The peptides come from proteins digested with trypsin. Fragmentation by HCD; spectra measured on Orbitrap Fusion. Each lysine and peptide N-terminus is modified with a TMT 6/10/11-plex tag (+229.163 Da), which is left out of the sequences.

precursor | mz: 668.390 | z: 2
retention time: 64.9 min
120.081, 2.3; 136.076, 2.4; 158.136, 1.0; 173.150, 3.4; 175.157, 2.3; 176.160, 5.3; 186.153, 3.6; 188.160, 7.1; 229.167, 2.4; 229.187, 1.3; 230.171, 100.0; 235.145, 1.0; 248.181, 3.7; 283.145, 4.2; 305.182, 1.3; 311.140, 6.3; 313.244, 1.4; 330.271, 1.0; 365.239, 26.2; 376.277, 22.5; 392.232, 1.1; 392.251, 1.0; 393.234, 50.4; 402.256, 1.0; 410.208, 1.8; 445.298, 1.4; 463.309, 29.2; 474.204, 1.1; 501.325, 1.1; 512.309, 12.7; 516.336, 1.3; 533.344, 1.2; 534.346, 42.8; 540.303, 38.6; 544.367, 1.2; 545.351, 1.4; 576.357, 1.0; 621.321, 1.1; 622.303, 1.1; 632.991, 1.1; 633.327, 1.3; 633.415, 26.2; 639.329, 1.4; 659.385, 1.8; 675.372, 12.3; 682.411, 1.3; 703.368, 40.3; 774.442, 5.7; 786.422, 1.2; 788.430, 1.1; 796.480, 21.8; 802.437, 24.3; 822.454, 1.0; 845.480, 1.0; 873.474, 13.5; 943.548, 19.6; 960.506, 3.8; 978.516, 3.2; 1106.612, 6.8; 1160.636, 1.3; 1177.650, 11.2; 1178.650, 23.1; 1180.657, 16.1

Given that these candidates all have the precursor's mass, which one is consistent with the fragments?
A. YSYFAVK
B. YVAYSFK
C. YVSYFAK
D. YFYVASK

Option D.

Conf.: 0.99
Peak assignments: 120.081 is immonium F, 136.076 is immonium Y, 230.171 is intact tag, 283.145 is internal-FY-CO, 311.140 is internal-FY, 365.239 is a1, 376.277 is y1, 393.234 is b1, 410.208 is internal-FYV, 445.298 is y2-H2O, 463.309 is y2, 512.309 is a2, 516.336 is y3-H2O, 534.346 is y3, 540.303 is b2, 633.415 is y4, 659.385 is precursor-H2O 2+, 675.372 is a3, 703.368 is b3, 774.442 is a4, 796.480 is y5, 802.437 is b4, 845.480 is a5, 873.474 is b5, 943.548 is y6, 960.506 is b6